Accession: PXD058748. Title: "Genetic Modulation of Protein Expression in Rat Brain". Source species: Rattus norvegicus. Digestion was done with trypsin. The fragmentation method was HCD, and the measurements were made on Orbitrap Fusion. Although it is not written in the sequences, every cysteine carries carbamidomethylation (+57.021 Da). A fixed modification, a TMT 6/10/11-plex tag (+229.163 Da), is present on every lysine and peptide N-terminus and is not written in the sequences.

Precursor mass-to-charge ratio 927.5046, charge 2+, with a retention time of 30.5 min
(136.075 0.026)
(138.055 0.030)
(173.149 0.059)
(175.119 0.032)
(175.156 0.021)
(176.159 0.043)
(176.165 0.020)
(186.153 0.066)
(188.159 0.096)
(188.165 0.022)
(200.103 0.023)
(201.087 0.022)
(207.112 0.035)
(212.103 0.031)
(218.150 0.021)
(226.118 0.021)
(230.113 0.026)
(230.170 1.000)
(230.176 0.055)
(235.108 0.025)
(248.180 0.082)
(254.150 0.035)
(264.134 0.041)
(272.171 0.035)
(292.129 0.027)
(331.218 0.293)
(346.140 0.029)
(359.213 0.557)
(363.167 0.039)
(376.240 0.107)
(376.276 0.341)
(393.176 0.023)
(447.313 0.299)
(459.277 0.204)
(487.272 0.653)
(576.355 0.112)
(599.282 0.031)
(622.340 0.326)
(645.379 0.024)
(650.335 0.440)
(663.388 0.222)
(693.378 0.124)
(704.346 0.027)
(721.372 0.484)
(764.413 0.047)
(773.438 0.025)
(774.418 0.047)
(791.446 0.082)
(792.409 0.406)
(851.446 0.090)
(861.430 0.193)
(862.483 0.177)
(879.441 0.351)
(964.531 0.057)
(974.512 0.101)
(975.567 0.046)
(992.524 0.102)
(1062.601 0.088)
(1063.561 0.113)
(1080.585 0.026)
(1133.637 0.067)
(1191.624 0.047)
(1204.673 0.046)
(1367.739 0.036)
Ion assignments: intact tag (230.17); b2 (487.27); b1 (359.21); b4 (721.37); b3 (650.34); b5 (792.41); b6 (879.44); y1 (376.28); a3 (622.34); y2 (447.31); a1 (331.22); y4 (663.39); a2 (459.28); b6-18 (861.43); y6 (862.48); a4 (693.38); b8 (1063.56); y3 (576.36); b7 (992.52); b7-18 (974.51); a6 (851.45); y8 (1062.60); y5 (791.45); y9 (1133.64); a7 (964.53); a5 (764.41); b9 (1191.62); y5-17 (774.42); y7 (975.57); y10 (1204.67); int(QY-28) (264.13); int(QYA) (363.17); y11 (1367.74); int(YA-28) (207.11); int(AAS-18) (212.10); int(QY) (292.13); b4-17 (704.35); Imm-Y (136.08); int(AAS) (230.11); int(YA) (235.11); y5-18 (773.44); y4-18 (645.38); int(AQ) (200.10); int(YAAS) (393.18); int(EA) (201.09)
Possible identities:
1. EQYAASLAQSEAK	0.99
Formula: C75[13C]8H134N18[15N]2O27
Matched intensity: 90%
Bonds covered: 12 of 12
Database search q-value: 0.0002
From protein: Microtubule-actin cross-linking factor 1 (Macf1, D3ZHV2)
Taxon: Rattus norvegicus
Observed mass: 1852.995 Da